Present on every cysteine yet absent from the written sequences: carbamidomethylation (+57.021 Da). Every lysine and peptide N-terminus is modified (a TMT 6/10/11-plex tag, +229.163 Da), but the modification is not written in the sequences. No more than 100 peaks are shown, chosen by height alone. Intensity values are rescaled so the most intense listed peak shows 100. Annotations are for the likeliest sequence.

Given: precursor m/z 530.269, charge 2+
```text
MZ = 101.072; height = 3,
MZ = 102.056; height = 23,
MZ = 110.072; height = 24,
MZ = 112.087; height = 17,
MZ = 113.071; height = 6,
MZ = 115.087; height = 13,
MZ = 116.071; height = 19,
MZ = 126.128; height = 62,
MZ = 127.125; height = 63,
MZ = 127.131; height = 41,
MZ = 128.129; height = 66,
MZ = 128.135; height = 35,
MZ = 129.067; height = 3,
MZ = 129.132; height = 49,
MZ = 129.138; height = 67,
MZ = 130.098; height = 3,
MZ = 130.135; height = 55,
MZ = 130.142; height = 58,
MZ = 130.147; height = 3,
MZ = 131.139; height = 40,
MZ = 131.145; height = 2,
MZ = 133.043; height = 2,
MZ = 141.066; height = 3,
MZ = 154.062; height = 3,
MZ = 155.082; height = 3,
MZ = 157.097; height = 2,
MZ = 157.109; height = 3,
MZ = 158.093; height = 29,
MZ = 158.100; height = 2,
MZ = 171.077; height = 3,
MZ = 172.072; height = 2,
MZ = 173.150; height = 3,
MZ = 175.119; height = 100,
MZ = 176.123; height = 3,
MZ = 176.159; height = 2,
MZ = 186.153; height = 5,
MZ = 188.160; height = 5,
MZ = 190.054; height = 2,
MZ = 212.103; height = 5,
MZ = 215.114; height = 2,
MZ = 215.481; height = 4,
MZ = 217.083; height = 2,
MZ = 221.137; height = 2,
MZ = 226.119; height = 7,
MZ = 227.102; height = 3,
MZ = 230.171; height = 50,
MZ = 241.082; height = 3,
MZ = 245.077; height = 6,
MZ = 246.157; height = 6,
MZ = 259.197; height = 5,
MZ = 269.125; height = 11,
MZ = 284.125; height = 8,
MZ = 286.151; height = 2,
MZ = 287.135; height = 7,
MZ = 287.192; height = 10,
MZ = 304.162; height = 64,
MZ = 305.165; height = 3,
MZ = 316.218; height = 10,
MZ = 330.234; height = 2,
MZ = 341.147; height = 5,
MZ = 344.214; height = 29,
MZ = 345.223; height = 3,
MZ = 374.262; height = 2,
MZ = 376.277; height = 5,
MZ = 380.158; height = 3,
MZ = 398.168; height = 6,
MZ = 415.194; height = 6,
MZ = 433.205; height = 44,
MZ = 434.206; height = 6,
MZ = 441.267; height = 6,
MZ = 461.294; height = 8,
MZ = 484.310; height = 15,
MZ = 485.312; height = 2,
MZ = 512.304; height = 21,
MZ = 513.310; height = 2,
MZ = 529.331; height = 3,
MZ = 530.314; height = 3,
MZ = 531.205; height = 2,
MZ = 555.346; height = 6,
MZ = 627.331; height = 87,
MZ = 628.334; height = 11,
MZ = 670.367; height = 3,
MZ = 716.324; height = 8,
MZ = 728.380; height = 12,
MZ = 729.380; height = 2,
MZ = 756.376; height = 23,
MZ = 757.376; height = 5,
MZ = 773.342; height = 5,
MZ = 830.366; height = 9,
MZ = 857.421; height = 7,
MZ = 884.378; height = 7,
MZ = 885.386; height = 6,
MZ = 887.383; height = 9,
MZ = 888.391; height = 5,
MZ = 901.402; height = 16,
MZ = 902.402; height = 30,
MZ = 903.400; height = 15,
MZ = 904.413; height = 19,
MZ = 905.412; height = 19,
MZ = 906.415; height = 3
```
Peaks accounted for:
y1 +R	175.12
y2 +E	304.16
y3 +E	433.21
y6 +PAD	716.32
y7 +G	773.34
b1 +G	287.19
b2 +G	344.21
b3 +P	441.27
b4 +A	512.30
b5 +D	627.33
b6 +E	756.38
y1-H2O	157.11
y1-NH3	158.09
y2-H2O	286.15
y2-NH3	287.14
y3-H2O	415.19
a1	259.20
a2	316.22
a4	484.31
a6	728.38
internal-GP	155.08
internal-DE-CO	217.08
internal-GPA	226.12
internal-DE	245.08
internal-PAD	284.13
internal-GPAD	341.15
imm(E)	102.06
imm(R-NH3)	112.09
tag ion	230.17
reporter	126.13
reporter	127.13
reporter	127.13
reporter	128.13
reporter	128.14
reporter	129.13
reporter	129.14
reporter	130.14
reporter	130.14
reporter	130.15
reporter	131.14
reporter	131.15
y1 13C	176.12
y2 13C	305.17
y3 13C	434.21
a4 13C	485.31
b4 13C	513.31
b5 13C	628.33
a6 13C	729.38
b6 13C	757.38
Candidates, best first:
- GGPADEER (confidence 99%)
Monoisotopic mass: 1058.5195 Da | Protein's organism: Mus musculus | Precursor neutral mass: 1058.523 Da

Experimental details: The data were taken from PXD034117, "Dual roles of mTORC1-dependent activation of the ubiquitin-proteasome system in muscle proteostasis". This sample is of Mus musculus origin. Conditions of this sample: material: skeletal muscle. Digestion protease: trypsin. What were the spectra measured on? Q Exactive HF.